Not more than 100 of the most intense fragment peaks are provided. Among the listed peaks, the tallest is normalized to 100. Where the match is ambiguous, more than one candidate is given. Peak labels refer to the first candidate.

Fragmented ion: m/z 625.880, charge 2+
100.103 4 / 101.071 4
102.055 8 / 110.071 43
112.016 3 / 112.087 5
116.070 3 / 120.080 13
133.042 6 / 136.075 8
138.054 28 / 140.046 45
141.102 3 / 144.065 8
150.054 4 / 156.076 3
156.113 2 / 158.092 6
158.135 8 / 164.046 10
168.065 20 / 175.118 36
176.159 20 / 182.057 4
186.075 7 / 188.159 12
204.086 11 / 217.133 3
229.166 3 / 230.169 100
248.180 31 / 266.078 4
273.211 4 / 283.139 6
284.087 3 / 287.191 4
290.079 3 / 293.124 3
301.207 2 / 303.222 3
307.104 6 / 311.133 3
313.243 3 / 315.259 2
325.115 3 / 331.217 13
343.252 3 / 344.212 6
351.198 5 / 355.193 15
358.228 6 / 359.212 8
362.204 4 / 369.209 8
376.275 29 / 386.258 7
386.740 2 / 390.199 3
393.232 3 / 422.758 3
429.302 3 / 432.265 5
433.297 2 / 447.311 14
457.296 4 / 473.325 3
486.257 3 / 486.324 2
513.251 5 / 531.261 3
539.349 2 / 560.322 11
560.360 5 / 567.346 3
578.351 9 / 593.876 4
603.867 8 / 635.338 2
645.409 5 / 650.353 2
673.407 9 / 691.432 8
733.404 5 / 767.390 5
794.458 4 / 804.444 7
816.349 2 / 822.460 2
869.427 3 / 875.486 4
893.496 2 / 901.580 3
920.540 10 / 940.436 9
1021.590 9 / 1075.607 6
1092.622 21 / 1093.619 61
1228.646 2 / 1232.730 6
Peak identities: {"101.071": "Imm-Q", "230.169": "intact tag", "303.222": "a_1+", "331.217": "b_1+", "376.275": "y_1+", "429.302": "y_2-H2O+", "432.265": "b_2+", "447.311": "y_2+", "560.322": "b_3+", "578.351": "y_3+", "645.409": "a_4+", "673.407": "b_4+", "691.432": "y_4+", "804.444": "b_5+", "875.486": "b_6+", "920.540": "y_6+"}
Leading candidate: [TMT6plex]-TTQLMAK[TMT6plex]
Match probability: 90%
Alternatives: nothing close
PTMs: a TMT 6/10/11-plex tag on the N-terminus and a TMT 6/10/11-plex tag on K7 | Molecular formula: C49[13C]8H101N11[15N]2O15S | Calculated monoisotopic mass: 1249.7470 Da | Intensity explained: 26% | Backbone bonds with an ion: 6 of 6 | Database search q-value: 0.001 | From protein: Uncharacterized protein (NEMVEDRAFT_v1g96909, A7RXP4) | Location: 57-63 | Precursor neutral mass: 1249.745 Da | Order not fixed by the main ion series: none

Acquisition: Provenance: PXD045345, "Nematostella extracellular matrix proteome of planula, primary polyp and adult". Sample from Nematostella vectensis. Sample details: material: decellularized mesoglea (extracellular matrix). Protein digestion was performed with trypsin. Tandem mass spectra were obtained on Q Exactive.